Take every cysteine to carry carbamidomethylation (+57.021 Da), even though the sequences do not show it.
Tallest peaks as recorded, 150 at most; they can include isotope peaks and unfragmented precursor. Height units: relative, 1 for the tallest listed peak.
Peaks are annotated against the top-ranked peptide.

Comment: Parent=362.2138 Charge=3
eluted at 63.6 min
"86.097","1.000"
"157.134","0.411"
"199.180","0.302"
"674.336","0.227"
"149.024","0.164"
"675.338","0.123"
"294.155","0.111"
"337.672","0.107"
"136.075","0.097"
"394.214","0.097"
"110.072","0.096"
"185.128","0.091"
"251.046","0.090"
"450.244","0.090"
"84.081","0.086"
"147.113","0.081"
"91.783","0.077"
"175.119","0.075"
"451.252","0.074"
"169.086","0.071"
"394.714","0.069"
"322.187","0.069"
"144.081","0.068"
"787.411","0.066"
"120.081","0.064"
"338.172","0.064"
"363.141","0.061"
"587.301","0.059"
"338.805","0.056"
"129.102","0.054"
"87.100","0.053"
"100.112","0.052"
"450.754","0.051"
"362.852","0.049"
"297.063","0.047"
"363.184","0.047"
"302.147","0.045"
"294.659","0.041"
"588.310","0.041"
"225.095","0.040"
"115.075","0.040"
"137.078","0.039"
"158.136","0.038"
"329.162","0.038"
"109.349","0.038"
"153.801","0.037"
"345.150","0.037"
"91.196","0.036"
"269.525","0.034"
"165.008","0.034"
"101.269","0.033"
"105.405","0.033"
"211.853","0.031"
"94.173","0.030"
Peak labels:
175.119	y1 +R
322.187	y2 +F
450.244	y3 +Q
587.301	y4 +H
294.155	y4^2
674.336	y5 +S
337.672	y5^2
787.411	y6 +L
394.214	y6^2
450.754	y7^2 +L
185.128	b2 +AL
329.162	y5-NH3^2
157.134	a2
225.095	int. SH
86.097	Imm-L/I
110.072	Imm-H
120.081	Imm-F
87.100	Imm-L/I iso1
158.136	a2 iso1
294.659	y4^2 iso1
338.172	y5^2 iso1
394.714	y6^2 iso1
675.338	y5 iso1
Candidate: ALLLSHQFR (0.99)
Modified residues: none
Cleavages seen: 7 of 8
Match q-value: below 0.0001
Protein: Transmembrane protein 201 (Tmem201, A2A8U2)
Position in protein: 184-192
Neutral mass: 1083.620 Da

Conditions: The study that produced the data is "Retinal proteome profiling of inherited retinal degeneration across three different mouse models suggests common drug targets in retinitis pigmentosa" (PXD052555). organism=Mus musculus. Sample details: material: retina; genotype: Pde6b rd10 homozygous; health: retinitis pigmentosa model; time: postnatal day 38; setting: dark rearing to postnatal day 28, then cyclic light rearing for 9 days; sex: male. Cleaved with trypsin. Instrument: Q Exactive, HCD.